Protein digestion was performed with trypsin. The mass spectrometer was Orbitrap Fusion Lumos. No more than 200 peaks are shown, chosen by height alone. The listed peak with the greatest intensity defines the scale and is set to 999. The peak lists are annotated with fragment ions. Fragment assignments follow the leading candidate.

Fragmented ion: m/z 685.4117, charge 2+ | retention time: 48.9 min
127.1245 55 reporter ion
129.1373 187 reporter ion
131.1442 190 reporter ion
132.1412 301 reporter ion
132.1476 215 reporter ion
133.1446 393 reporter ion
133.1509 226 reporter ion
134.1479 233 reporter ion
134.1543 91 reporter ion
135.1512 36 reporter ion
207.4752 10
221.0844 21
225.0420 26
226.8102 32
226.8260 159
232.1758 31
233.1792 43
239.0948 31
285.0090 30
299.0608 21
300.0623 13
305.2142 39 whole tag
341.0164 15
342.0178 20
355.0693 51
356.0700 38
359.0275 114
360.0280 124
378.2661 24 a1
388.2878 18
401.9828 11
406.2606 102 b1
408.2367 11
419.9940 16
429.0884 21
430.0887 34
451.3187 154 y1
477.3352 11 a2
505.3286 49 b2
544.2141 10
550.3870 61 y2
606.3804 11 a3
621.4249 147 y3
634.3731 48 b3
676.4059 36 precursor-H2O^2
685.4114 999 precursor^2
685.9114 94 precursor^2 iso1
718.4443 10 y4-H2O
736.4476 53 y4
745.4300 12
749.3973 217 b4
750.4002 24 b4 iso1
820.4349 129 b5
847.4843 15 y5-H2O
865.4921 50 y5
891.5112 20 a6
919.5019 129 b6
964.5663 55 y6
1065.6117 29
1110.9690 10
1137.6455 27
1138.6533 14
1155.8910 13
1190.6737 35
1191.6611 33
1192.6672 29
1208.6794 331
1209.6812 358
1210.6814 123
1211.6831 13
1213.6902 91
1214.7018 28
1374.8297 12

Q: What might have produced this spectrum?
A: (+304.21)-TVEDAVK(+304.21)
Reliability: 99%

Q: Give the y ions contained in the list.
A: y1, y2, y3, y4, y5 and y6.

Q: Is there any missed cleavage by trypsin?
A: No.

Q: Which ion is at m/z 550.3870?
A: For m/z 550.3870, the assignment is y2: the last 2 residues (VK), charge 1+.

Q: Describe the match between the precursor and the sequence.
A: Since the calculated m/z is 685.4128, the error works out to -1.6 ppm.